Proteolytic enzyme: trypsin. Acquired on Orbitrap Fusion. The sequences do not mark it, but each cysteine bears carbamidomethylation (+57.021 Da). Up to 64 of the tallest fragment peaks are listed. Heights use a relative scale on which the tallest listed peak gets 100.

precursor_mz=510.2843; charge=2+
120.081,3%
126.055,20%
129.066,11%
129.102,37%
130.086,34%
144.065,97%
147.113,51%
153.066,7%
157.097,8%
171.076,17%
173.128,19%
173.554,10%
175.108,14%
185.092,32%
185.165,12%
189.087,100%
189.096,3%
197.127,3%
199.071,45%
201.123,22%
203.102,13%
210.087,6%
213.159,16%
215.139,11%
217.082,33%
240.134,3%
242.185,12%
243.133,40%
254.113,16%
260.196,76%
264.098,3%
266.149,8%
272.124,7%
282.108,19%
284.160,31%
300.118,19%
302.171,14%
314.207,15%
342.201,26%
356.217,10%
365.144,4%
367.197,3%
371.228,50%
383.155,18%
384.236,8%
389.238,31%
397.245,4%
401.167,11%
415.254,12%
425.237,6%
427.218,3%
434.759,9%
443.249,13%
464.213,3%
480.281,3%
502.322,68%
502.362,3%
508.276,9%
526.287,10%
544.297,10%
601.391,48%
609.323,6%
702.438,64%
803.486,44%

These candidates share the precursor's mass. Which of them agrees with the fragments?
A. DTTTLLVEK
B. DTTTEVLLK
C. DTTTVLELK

Candidate C.

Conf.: high, 99%
Matched peaks:
129.102	y(1)-H2O
130.086	y(1)-NH3
147.113	y(1)
173.128	int. TV-CO
175.108	int. TT-CO
185.092	int. TT-H2O
185.165	int. VL-CO
189.087	a(2)
199.071	b(2)-H2O
201.123	int. TV
203.102	int. TT
213.159	int. VL
215.139	int. LE-CO
217.082	b(2)
242.185	y(2)-H2O
243.133	int. LE
260.196	y(2)
284.160	int. TTV-H2O
300.118	b(3)-H2O
302.171	int. TTV
314.207	int. TVL
342.201	int. VLE
356.217	int. LEL
371.228	y(3)-H2O
389.238	y(3)
401.167	b(4)-H2O
415.254	int. TTVL
443.249	int. TVLE
502.322	y(4)
601.391	y(5)
702.438	y(6)
803.486	y(7)